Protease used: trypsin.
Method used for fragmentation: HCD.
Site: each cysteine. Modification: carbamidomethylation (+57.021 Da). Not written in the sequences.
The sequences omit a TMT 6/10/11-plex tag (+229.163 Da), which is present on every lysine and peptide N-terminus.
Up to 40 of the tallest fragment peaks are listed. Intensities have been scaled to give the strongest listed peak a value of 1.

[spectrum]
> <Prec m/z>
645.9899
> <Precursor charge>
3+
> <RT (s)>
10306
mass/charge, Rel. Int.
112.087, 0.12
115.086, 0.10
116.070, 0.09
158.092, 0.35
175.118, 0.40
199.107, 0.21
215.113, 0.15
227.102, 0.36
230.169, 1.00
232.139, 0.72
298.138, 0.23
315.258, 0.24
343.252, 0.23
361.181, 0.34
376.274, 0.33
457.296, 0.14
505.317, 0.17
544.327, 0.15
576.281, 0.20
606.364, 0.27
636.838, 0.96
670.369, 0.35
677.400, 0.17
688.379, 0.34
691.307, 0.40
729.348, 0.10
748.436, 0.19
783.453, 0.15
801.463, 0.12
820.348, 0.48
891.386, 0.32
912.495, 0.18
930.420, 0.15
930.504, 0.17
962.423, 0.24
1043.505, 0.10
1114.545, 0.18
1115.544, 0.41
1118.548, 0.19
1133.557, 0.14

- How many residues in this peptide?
  15 residues long.

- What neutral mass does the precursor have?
  M = (m/z − 1.00728) × 3 = 1934.948 Da.

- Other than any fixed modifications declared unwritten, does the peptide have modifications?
  Nope.

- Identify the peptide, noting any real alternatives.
  SSGDDEAAPEAATEK
Conf.: 0.99
Also possible: none found

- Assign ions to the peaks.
  376.27 y1, 505.32 y2, 606.36 y3, 677.40 y4, 748.44 y5, 576.28 b4, 691.31 b5, 820.35 b6, 891.39 b7, 962.42 b8, 729.35 y12-H2O++, 298.14 int(APE), 230.17 cleaved tag